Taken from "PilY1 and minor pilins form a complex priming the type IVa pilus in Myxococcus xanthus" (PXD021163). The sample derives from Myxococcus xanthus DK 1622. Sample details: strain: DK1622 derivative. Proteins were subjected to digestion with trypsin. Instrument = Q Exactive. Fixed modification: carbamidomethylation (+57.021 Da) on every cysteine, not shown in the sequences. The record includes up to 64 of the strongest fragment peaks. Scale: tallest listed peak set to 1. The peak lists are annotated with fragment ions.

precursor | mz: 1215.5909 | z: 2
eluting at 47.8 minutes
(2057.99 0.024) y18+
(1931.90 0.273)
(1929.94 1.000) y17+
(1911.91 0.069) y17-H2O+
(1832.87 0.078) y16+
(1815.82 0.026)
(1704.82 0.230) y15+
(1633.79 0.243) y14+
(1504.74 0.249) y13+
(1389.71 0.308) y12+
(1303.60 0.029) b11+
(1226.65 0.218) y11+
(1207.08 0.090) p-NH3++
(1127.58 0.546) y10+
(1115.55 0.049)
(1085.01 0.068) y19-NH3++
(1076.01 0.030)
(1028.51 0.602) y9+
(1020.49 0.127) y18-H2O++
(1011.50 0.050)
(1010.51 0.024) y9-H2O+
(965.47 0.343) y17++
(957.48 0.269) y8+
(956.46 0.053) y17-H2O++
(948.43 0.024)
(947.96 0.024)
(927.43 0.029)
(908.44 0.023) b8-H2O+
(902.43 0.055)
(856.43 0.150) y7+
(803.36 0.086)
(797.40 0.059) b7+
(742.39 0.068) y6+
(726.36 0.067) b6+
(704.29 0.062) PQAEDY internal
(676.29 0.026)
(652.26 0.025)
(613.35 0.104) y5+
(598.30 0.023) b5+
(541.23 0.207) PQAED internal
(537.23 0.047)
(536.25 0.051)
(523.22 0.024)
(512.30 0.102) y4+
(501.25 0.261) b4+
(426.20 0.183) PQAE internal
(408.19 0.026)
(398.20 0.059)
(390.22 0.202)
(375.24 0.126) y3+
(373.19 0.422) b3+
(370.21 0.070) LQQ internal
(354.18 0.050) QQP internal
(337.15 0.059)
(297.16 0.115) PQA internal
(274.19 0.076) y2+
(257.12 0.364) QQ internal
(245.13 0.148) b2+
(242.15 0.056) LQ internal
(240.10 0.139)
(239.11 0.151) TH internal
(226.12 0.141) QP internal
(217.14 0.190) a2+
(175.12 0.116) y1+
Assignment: MLQQPQAEDYVVATNETHTVR 0.99
Mods: none | Chemical formula: C103H164N30O36S | Error: +1.1 ppm | Share of listed intensity explained: 86% | Bond coverage: 19 of 20 | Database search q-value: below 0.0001 | Residues the ladder does not order: M1-L2